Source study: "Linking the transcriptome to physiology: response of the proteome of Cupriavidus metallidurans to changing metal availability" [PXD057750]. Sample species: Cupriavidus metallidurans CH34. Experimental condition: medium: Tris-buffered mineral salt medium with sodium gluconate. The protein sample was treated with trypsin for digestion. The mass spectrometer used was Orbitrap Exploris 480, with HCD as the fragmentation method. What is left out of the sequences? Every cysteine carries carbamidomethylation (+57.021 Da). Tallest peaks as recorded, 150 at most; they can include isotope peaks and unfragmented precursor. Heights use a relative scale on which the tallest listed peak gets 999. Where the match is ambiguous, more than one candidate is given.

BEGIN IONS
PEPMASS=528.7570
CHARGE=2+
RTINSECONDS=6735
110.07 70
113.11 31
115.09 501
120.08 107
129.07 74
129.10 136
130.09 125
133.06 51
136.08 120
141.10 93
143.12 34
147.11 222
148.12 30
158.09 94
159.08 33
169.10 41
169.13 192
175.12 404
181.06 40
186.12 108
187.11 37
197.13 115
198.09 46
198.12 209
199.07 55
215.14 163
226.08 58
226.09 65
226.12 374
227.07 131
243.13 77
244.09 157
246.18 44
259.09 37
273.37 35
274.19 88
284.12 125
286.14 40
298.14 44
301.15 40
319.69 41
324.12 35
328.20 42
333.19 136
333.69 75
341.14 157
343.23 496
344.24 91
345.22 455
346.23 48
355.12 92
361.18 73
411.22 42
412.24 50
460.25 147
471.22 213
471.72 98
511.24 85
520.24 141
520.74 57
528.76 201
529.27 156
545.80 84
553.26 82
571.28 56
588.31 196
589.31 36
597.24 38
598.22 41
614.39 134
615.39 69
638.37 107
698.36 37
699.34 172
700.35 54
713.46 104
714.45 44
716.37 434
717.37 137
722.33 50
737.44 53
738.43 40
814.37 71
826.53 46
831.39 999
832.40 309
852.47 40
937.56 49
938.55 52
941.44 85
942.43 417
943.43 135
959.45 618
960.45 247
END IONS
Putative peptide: PQDQQDAVR
Match probability: 0.99
Alternatives: nothing close
Modified residues: none; Mass error: -0.1 ppm; Backbone bonds with an ion: 8 of 8; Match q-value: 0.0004; Source protein: Methyltransferase (Rmet_4140, Q1LFR9); Protein positions: 214-222; Measured neutral mass: 1055.499 Da
Fragment assignments:
y1-NH3: 158.09
y1: 175.12
a2: 198.12
b2: 226.12
internal-QD: 244.09
y2: 274.19
y5-NH3++: 286.14
b3-NH3: 324.12
y3-NH3: 328.20
b3: 341.14
y3: 345.22
y3 isotope: 346.23
y4: 460.25
y8-H2O++: 471.22
y8-H2O++ isotope: 471.72
parent-NH3++: 520.24
parent-NH3++ isotope: 520.74
parent++: 528.76
y5-NH3: 571.28
y5: 588.31
y5 isotope: 589.31
y6-H2O: 698.36
y6-NH3: 699.34
y6-NH3 isotope: 700.35
y6: 716.37
y6 isotope: 717.37
y7-NH3: 814.37
y7: 831.39
y7 isotope: 832.40
y8-H2O: 941.44
y8-NH3: 942.43
y8-NH3 isotope: 943.43
y8: 959.45
y8 isotope: 960.45